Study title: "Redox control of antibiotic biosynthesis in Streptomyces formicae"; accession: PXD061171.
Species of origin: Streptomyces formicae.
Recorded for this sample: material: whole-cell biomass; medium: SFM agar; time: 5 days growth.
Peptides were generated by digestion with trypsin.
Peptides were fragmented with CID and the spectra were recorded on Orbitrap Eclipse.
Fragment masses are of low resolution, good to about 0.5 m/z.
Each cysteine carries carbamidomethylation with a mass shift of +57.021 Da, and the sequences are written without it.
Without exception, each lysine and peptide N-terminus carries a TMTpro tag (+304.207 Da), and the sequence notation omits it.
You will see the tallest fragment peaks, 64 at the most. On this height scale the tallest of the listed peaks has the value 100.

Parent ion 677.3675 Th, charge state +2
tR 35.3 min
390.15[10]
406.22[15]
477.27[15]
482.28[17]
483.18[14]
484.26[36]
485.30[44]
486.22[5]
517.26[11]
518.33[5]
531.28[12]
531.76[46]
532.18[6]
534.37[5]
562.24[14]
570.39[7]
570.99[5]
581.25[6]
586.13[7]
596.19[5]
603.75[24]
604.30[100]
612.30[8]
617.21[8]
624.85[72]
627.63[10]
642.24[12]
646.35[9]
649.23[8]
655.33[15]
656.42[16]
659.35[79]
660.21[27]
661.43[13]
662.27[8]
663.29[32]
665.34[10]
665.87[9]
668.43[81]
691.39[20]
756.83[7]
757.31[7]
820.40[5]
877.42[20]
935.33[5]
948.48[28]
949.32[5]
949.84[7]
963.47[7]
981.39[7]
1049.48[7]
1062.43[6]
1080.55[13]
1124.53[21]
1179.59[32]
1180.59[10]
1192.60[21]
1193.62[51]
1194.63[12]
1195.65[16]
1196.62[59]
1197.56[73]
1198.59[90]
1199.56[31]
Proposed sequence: TAGESSGSVVR
Probability correct: 99%
Other candidates: none close
Modified residues: only the fixed ones
Molecular formula: C49[13C]7H97N15[15N]2O21
Monoisotopic mass: 1352.7220 Da
Mass error: -1.2 ppm
Share of listed intensity explained: 31%
Cleavages seen: 9 of 10
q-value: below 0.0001
Species: Streptomyces formicae
Labelled peaks: 517.26 [y_5] | 604.30 [y_6] | 691.39 [y_7] | 820.40 [y_8] | 877.42 [y_9] | 948.48 [y_10] | 406.22 [b_1] | 477.27 [b_2] | 534.37 [b_3] | 663.29 [b_4] | 981.39 [b_8] | 1080.55 [b_9] | 1179.59 [b_10] | 646.35 [b_4-NH3] | 963.47 [b_8-H2O] | 1062.43 [b_9-H2O] | 668.43 [parent-H2O++] | 518.33 [y_5 isotope] | 949.32 [y_10 isotope] | 1180.59 [b_10 isotope]